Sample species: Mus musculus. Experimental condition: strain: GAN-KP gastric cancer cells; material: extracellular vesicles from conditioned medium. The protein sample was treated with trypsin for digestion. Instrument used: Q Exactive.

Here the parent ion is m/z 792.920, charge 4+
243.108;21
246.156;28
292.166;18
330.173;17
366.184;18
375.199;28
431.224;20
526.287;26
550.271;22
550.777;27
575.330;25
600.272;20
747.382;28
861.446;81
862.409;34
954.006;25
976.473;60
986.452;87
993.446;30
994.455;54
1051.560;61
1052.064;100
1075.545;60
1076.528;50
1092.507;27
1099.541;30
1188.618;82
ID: MANQFALYKPVTDLFLQLVDSGKVDEAR [high]
Calculated monoisotopic mass: 3167.6325 Da
Cleavages seen: 8 of 27
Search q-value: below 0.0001
From protein: Leucine-rich PPR motif-containing protein, mitochondrial (Lrpprc, Q6PB66)
Order taken from the database: M1-K9, P10-L14, F15-Q17, S21-D25, A27-R28
Ions assigned:
* 246.156 = y2 +AR
* 375.199 = y3 +E
* 861.446 = y8
* 431.224 = y8++
* 976.473 = y9 +D
* 1075.545 = y10 +V
* 1188.618 = y11 +L
* 526.287 = y14+++ +FLQ
* 1051.560 = y19++
* 243.108 = int NQ
* 292.166 = int YK
* 1052.064 = y19++ iso1
Probably mixed in: RNDDVVASELLAVMDGDWTLR, charge 3, m/z 792.39; its peaks: y4 575.330, b5 600.272, y6 747.382, y7 862.409, b9 986.452, y8 993.446, b10 1099.541